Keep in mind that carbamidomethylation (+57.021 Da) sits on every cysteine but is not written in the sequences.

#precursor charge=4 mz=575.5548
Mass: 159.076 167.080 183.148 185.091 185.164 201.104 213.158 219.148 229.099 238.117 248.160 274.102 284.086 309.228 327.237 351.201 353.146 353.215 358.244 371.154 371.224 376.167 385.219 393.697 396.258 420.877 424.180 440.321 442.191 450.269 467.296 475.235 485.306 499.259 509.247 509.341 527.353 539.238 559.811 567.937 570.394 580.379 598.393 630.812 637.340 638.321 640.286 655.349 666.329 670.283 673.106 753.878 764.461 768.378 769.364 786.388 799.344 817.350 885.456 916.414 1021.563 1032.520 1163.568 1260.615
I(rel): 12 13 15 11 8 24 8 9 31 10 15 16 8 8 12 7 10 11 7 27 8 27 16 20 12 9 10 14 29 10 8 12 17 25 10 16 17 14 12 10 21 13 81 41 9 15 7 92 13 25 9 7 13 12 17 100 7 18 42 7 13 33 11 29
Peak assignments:
- int SA, 159.08
- int PS-H2O, 167.08
- int PS, 185.09
- int VI-CO, 185.16
- int PM-CO, 201.10
- int VI, 213.16
- int PM, 229.10
- y2, 248.16
- int SAD, 274.10
- b3-H2O, 309.23
- b3, 327.24
- int PSAD, 371.15
- int VISA, 371.22
- int PMF, 376.17
- y3, 385.22
- y7++, 393.70
- y11+++, 420.88
- b4, 440.32
- int PSADA, 442.19
- int PMFV, 475.24
- y4, 499.26
- b5-H2O, 509.34
- b5, 527.35
- b12-H2O++, 559.81
- y16+++, 567.94
- a6, 570.39
- b6-H2O, 580.38
- b6, 598.39
- y11++, 630.81
- y6-H2O, 637.34
- y6-NH3, 638.32
- y6, 655.35
- y12++, 666.33
- b8-H2O, 764.46
- y7-H2O, 768.38
- y7-NH3, 769.36
- y7, 786.39
- y8, 885.46
- b11-H2O, 1021.56
- y9, 1032.52
- y10, 1163.57
- y11, 1260.62
Likeliest peptide: KVVISAPSADAPMFVMGVNHTK
Posterior probability: 99%
Modified residues: none | Bond coverage: 14 of 21 | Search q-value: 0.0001 | Observed mass: 2298.190 Da | Residues whose order the peaks leave open: K1-V3, P7-D10, G17-V18, T21-K22

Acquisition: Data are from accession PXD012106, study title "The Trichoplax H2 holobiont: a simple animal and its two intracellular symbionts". This sample is of Trichoplax sp. H2 origin. Metaproteomics of whole Trichoplax H2 animals hosting two intracellular bacterial symbionts. Pooled samples of 10 or 30 individuals were analysed to characterise symbiont physiology. No experimental contrast between conditions is designed. Sample conditions: material: whole animals. Digest: trypsin. Fragmentation by HCD; spectra measured on Q Exactive.